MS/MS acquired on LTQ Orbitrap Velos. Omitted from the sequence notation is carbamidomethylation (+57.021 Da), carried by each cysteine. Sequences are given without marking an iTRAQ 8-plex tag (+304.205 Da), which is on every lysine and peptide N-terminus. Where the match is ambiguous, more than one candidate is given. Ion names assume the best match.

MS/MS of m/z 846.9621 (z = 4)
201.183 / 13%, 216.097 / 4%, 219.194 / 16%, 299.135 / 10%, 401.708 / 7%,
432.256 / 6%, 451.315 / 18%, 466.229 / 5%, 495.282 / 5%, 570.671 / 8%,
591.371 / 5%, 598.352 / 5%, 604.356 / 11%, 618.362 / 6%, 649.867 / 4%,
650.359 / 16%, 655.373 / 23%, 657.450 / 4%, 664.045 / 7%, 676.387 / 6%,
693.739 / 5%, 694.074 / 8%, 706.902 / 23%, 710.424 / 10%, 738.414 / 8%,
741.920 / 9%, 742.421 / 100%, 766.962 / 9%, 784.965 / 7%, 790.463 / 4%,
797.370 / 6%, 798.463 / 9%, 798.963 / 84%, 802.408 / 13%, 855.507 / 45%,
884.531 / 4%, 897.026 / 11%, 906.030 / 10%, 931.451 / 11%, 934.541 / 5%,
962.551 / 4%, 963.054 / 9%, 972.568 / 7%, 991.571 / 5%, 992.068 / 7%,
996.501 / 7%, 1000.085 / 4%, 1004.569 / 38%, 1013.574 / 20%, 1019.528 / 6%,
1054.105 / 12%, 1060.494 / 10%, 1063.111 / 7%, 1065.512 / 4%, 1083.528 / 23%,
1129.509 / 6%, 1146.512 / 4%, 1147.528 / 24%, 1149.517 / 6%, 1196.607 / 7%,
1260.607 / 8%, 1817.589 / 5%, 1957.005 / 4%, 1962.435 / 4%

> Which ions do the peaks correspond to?
451.315 (y1 +K), 598.352 (y2 +M(ox)), 655.373 (y3 +G), 802.408 (y4 +M(ox)), 401.708 (y4^2), 931.451 (y5 +E), 466.229 (y5^2), 1060.494 (y6 +E), 1147.528 (y7 +S), 1260.607 (y8 +I), 650.359 (b6^2), 706.902 (b7^2 +L), 742.421 (b8^2 +A), 798.963 (b9^2 +I), 855.507 (b10^2 +L), 906.030 (b11^2 +T), 934.541 (b12^2 +G), 963.054 (b13^2 +G), 1013.574 (b14^2 +T), 1063.111 (b15^2 +V), 591.371 (y3-CH4SO), 738.414 (y4-CH4SO), 996.501 (y6-CH4SO), 1083.528 (y7-CH4SO), 1129.509 (y7-H2O), 1196.607 (y8-CH4SO), 897.026 (b11-H2O^2), 1004.569 (b14-H2O^2), 1054.105 (b15-H2O^2), 216.097 (internal TGG)

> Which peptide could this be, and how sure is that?
KATM(ox)QDLAILTGGTVISEEM(ox)GM(ox)K
ID confidence: 0.99